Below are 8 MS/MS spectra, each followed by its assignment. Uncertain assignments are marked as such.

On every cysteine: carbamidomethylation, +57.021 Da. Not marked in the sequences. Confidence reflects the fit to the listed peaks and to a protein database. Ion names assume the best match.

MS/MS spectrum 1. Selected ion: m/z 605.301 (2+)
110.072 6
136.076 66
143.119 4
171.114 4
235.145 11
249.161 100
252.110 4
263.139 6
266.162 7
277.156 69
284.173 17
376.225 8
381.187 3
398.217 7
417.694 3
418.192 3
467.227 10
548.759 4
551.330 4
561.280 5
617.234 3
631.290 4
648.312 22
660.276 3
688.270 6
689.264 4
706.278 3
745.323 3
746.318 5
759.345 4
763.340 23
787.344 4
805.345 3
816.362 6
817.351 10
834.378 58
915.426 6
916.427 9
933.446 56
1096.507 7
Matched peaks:
- Imm-H, 110.072
- Imm-Y, 136.076
- int. VA-CO, 143.119
- int. VA, 171.114
- int. YV-CO, 235.145
- a2, 249.161
- int. NH, 252.110
- int. YV, 263.139
- y2-H2O, 266.162
- b2, 277.156
- y2, 284.173
- b3, 376.225
- y3-NH3, 381.187
- y3, 398.217
- y7++, 417.694
- y7++ iso1, 418.192
- y8++, 467.227
- y9++, 548.759
- y4, 561.280
- y5-NH3, 631.290
- y5, 648.312
- y6-H2O, 745.323
- y6-NH3, 746.318
- y6, 763.340
- y7-H2O, 816.362
- y7-NH3, 817.351
- y7, 834.378
- y8-NH3, 916.427
- y8, 933.446
- y9, 1096.507
Top candidate: LYVADSYNHK
Posterior probability: 99%
Other possibilities: n/a
Modifications: none; Matched intensity: 93%; Protein: NHL repeat-containing protein 2 (NHLRC2, Q8NBF2); Measured neutral mass: 1208.587 Da; Order taken from the database: H9-K10

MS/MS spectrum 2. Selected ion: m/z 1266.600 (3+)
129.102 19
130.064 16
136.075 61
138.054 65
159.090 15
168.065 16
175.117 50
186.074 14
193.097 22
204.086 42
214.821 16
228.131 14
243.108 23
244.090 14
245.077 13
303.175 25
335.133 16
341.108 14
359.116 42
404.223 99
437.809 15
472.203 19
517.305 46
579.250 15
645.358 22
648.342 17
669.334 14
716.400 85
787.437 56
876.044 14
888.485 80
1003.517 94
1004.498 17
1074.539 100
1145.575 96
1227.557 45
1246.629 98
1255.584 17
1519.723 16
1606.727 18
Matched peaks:
- Imm-Y, 136.075
- Imm-W, 159.090
- y1, 175.117
- a2, 193.097
- int. LN, 228.131
- int. NQ, 243.108
- int. NE, 244.090
- int. ED, 245.077
- y2, 303.175
- b3, 335.133
- int. NED-H2O, 341.108
- int. NED, 359.116
- y3, 404.223
- int. LNED, 472.203
- y4, 517.305
- y5, 645.358
- y6, 716.400
- y7, 787.437
- y8, 888.485
- y9, 1003.517
- y10, 1074.539
- y11, 1145.575
- y12, 1246.629
- y14, 1519.723
Top candidate: GYNQFAYDGKDYIALNEDLSSWTAADTAAQITQR selected as M+1
Posterior probability: 90%
Other possibilities: n/a
Modifications: none; Matched intensity: 76%; Measured neutral mass: 3796.778 Da (M+1 peak); Order taken from the database: G1-N3, Q4-S20, S21-W22

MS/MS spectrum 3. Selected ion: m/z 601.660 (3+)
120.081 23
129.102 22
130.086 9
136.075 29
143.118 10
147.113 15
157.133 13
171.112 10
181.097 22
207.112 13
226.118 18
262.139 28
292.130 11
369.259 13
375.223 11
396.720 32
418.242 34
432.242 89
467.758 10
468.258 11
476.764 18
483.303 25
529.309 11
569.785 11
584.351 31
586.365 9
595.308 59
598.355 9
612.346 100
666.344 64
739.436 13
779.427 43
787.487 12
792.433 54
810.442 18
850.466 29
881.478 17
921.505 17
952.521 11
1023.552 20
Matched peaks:
- b2-NH3++, 120.081
- y1-H2O, 129.102
- y1-NH3, 130.086
- Imm-Y, 136.075
- int. GL-CO, 143.118
- y1, 147.113
- int. GL, 171.112
- y2, 262.139
- int. AYG, 292.130
- b3, 369.259
- y3, 375.223
- b7-H2O++, 396.720
- y4, 432.242
- b9-H2O++, 467.758
- b9-H2O++ iso1, 468.258
- b9++, 476.764
- b4, 483.303
- a5, 584.351
- y5, 595.308
- b5, 612.346
- y6, 666.344
- y7, 779.427
- b7-H2O, 792.433
- b7, 810.442
- y8, 850.466
- b8, 881.478
- y9, 921.505
- b9, 952.521
- b10, 1023.552
Top candidate: RVINEPTAAALAYGLDK selected as M+1
Posterior probability: 90%
Other possibilities: n/a
Modifications: none; Matched intensity: 83%; Protein: Stress-70 protein, mitochondrial (HSPA9, P38646); Measured neutral mass: 1801.958 Da (M+1 peak); Order taken from the database: R1-I3, P6-T7

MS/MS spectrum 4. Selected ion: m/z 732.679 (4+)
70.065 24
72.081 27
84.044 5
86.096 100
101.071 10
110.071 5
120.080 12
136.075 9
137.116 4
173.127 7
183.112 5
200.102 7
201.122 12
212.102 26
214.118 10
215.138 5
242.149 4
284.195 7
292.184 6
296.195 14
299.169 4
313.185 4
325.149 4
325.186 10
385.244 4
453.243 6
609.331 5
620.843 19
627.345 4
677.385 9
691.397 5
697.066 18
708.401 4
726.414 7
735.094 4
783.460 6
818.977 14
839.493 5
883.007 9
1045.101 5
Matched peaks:
- Imm-P, 70.065
- Imm-V, 72.081
- Imm-E-H2O, 84.044
- Imm-L/I, 86.096
- Imm-Q, 101.071
- Imm-H, 110.071
- a2, 173.127
- b2-H2O, 183.112
- int. AQ, 200.102
- b2, 201.122
- int. PN, 212.102
- int. GGV, 214.118
- int. TI, 215.138
- int. IQ, 242.149
- int. AVL, 284.195
- b3-H2O, 296.195
- int. QAV, 299.169
- int. IAQ, 313.185
- int. LPN, 325.186
- b4, 385.244
- int. PNIQ, 453.243
- b7-H2O, 609.331
- y11++, 620.843
- b7, 627.345
- y12++, 677.385
- y19+++, 697.066
- b8-H2O, 708.401
- b8, 726.414
- y14++, 783.460
- y15++, 818.977
- b9, 839.493
- y16++, 883.007
- y19++, 1045.101
Top candidate: VTIAQGGVLPNIQAVLLPKKTESHKAKS
Posterior probability: 90%
Other possibilities: n/a
Modifications: none; Matched intensity: 90%; Protein: Histone H2A type 2-C (H2AC20, Q16777); Measured neutral mass: 2926.687 Da; Order taken from the database: V1-T2, I3-A4, Q5-G7, P10-I12, V15-L16, P18-S28

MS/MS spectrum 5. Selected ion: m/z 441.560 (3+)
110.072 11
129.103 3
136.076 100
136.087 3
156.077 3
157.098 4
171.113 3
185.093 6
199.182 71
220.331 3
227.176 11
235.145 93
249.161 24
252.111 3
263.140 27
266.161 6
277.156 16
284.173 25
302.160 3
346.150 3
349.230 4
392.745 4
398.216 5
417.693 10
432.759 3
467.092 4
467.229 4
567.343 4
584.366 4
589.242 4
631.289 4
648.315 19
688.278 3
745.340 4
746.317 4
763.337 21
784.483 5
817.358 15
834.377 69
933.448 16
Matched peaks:
- Imm-H, 110.072
- y1-H2O, 129.103
- Imm-Y, 136.076
- int. VA, 171.113
- a2, 199.182
- b2, 227.176
- int. YV-CO, 235.145
- int. LY-CO, 249.161
- int. NH, 252.111
- int. YV, 263.140
- y2-H2O, 266.161
- int. LY, 277.156
- y2, 284.173
- y3, 398.216
- y7++, 417.693
- y8++, 467.229
- y5-NH3, 631.289
- y5, 648.315
- y6-NH3, 746.317
- y6, 763.337
- y7-NH3, 817.358
- y7, 834.377
- y8, 933.448
Top candidate: LLYVADSYNHK
Posterior probability: 90%
Other possibilities: n/a
Modifications: none; Matched intensity: 90%; Protein: NHL repeat-containing protein 2 (NHLRC2, Q8NBF2); Measured neutral mass: 1321.658 Da; Order taken from the database: S7-Y8, H10-K11

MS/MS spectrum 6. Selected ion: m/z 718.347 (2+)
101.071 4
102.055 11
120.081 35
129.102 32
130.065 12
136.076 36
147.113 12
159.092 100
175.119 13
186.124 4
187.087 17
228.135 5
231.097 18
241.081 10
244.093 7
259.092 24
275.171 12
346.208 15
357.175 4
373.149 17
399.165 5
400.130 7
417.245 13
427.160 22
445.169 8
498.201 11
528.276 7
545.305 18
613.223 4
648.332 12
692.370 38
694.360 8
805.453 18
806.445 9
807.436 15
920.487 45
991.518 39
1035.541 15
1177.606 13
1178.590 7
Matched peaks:
- Imm-Q, 101.071
- a1, 102.055
- Imm-F, 120.081
- y1-H2O, 129.102
- y1, 147.113
- Imm-W, 159.092
- a2, 231.097
- b2-H2O, 241.081
- b2, 259.092
- y3, 275.171
- y4, 346.208
- int. WAD, 373.149
- y5, 417.245
- b3-H2O, 427.160
- b3, 445.169
- b4-H2O, 498.201
- y6-NH3, 528.276
- y6, 545.305
- b5-H2O, 613.223
- y7, 692.370
- y8, 805.453
- y9, 920.487
- y10, 991.518
- y11, 1177.606
Top candidate: EEWADLFQAAGAK
Posterior probability: 99%
Other possibilities: n/a
Modifications: none; Matched intensity: 75%; Protein: Tissue alpha-L-fucosidase (FUCA1, P04066); Measured neutral mass: 1434.679 Da; Order taken from the database: G11-A12

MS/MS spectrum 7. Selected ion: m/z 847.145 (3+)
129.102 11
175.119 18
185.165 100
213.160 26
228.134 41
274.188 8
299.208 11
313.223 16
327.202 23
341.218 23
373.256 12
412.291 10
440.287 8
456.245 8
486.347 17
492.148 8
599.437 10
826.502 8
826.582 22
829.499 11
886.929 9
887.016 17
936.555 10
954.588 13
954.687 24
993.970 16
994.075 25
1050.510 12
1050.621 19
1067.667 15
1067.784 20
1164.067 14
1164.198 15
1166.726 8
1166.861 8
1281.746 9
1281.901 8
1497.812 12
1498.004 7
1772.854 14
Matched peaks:
- y1, 175.119
- a2, 185.165
- b2, 213.160
- int. IGG, 228.134
- y2, 274.188
- a4, 299.208
- b4, 327.202
- int. NLI, 341.218
- y3, 373.256
- a5, 412.291
- b5, 440.287
Top candidate: VIGGLLDVDCSEDVIKNLILVVR
Posterior probability: 90%
Other possibilities: n/a
Modifications: only the fixed ones; Matched intensity: 42%; Protein: Clathrin heavy chain 1 (CLTC, Q00610); Measured neutral mass: 2538.413 Da; Order taken from the database: V1-I2, L6-L20

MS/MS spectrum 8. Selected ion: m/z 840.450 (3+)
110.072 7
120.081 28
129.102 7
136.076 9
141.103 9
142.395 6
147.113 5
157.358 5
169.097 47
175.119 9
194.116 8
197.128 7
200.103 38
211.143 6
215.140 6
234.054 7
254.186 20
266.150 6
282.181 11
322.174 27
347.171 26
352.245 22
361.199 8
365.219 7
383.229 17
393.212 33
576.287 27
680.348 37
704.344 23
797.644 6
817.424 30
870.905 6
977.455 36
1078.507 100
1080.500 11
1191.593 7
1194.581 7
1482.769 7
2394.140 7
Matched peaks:
- Imm-F, 120.081
- int. PA-CO, 141.103
- int. PA, 169.097
- y1, 175.119
- int. IT-H2O, 197.128
- int. IP, 211.143
- int. IT, 215.140
- int. IPA, 282.181
- y2, 361.199
- int. PAIT, 383.229
- y4, 576.287
- y11++, 680.348
- y5, 704.344
- y6, 817.424
- y7, 977.455
- y8, 1078.507
- y9, 1191.593
Top candidate: RMN(+0.98)FLKKQIPAITCIQSQWR
Posterior probability: 45%
Other possibilities: RMNFLKKQ(+0.98)IPAITCIQSQWR [40%]
Too few site-determining ions to place the modification firmly.
Protein: Ras GTPase-activating-like protein IQGAP1 (IQGAP1, P46940); Measured neutral mass: 2518.328 Da

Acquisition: The analysed material came from Homo sapiens. Fragmentation by HCD.